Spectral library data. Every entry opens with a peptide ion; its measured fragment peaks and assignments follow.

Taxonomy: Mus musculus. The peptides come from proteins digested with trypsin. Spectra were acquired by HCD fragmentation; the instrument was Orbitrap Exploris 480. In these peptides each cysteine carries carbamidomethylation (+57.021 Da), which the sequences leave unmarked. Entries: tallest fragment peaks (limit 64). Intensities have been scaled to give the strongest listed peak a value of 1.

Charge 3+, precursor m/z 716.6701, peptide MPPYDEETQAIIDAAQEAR
BEGIN PEAKS
> 119.082 : 0.024
> 129.066 : 0.034
> 129.166 : 0.028
> 157.134 : 0.044 [internal-AI-CO]
> 175.119 : 0.077 [y1]
> 185.128 : 0.026 [internal-AI]
> 199.180 : 0.051 [internal-II-CO]
> 200.103 : 0.024 [internal-QA]
> 201.105 : 0.048 [a2]
> 212.103 : 0.049 [internal-TQ-H2O]
> 213.086 : 0.022
> 227.175 : 0.030 [internal-II]
> 229.098 : 0.030 [b2]
> 229.123 : 0.054
> 230.114 : 0.084 [internal-TQ]
> 246.156 : 0.095 [y2]
> 284.124 : 0.038
> 300.156 : 0.031 [internal-IDA]
> 342.203 : 0.035 [internal-IID]
> 358.176 : 0.038 [y3-NH3]
> 375.199 : 0.068 [y3]
> 431.668 : 0.028
> 437.225 : 0.042 [y8 2+]
> 468.196 : 0.022
> 473.189 : 0.219
> 481.698 : 0.036
> 482.193 : 0.106
> 489.216 : 0.020 [b4]
> 490.706 : 0.027
> 503.258 : 0.169 [y4]
> 537.216 : 0.182
> 546.221 : 0.097
> 574.295 : 0.294 [y5]
> 581.740 : 0.181
> 602.243 : 0.031 [internal-PPYDE]
> 604.243 : 0.043 [b5]
> 638.285 : 0.027
> 645.331 : 0.412 [y6]
> 731.286 : 0.048 [internal-PPYDEE]
> 733.285 : 0.077 [b6]
> 743.335 : 0.035 [y7-NH3]
> 760.358 : 1.000 [y7]
> 814.324 : 0.020
> 832.343 : 0.022
> 855.428 : 0.027 [y8-H2O]
> 862.328 : 0.224 [b7]
> 873.443 : 0.970 [y8]
> 934.352 : 0.034
> 945.368 : 0.094 [b8-H2O]
> 960.399 : 0.040
> 963.377 : 0.109 [b8]
> 980.404 : 0.026
> 986.528 : 0.237 [y9]
> 1031.430 : 0.060
> 1035.557 : 0.026
> 1057.565 : 0.148 [y10]
> 1073.423 : 0.032 [b9-H2O]
> 1091.435 : 0.192 [b9]
> 1134.471 : 0.024 [a10]
> 1144.475 : 0.070
> 1145.456 : 0.071
> 1162.473 : 0.576 [b10]
> 1258.532 : 0.034 [b11-NH3]
> 1275.557 : 0.169 [b11]
END PEAKS
How sure: 95%
Lower-ranked matches: PMPYDEETQAIIDAAQEAR, 5%

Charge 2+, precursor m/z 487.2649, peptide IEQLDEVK
BEGIN PEAKS
> 110.071 : 0.074
> 120.081 : 0.041
> 129.066 : 0.024
> 129.102 : 0.117 [y1-H2O]
> 130.086 : 0.048 [y1-NH3]
> 131.082 : 0.076
> 143.118 : 0.028
> 147.113 : 0.081 [y1]
> 157.060 : 0.089
> 175.119 : 0.069
> 183.077 : 0.030
> 197.128 : 0.024
> 201.124 : 0.044
> 213.033 : 0.122
> 215.139 : 0.228 [a2]
> 220.076 : 0.127
> 228.098 : 0.306
> 230.115 : 0.031
> 232.075 : 0.039
> 240.099 : 0.035
> 243.134 : 0.118 [b2]
> 246.182 : 0.046 [y2]
> 248.070 : 0.348
> 255.146 : 0.040
> 258.110 : 0.063
> 272.172 : 0.337
> 278.655 : 0.034
> 285.134 : 0.024
> 319.108 : 0.393
> 331.145 : 0.025
> 358.169 : 0.045
> 363.707 : 0.053
> 371.194 : 0.024 [b3]
> 390.182 : 0.030
> 409.231 : 0.224
> 418.174 : 0.077
> 435.210 : 0.024
> 443.721 : 0.105
> 469.202 : 0.057
> 477.740 : 0.038
> 478.240 : 0.048
> 490.254 : 0.071 [y4]
> 539.274 : 0.024
> 556.300 : 0.577
> 588.337 : 0.039
> 603.337 : 0.088 [y5]
> 615.273 : 0.023
> 616.289 : 0.029
> 655.368 : 0.494
> 655.509 : 0.024
> 674.310 : 0.035
> 676.337 : 0.030
> 702.297 : 0.030
> 709.378 : 0.058
> 713.401 : 0.052
> 714.374 : 0.120 [y6-NH3]
> 715.368 : 0.030
> 726.405 : 1.000
> 730.330 : 0.031
> 731.401 : 0.214 [y6]
> 775.412 : 0.025
> 842.424 : 0.044 [y7-H2O]
> 844.410 : 0.056
> 860.437 : 0.272 [y7]
END PEAKS
How sure: 99%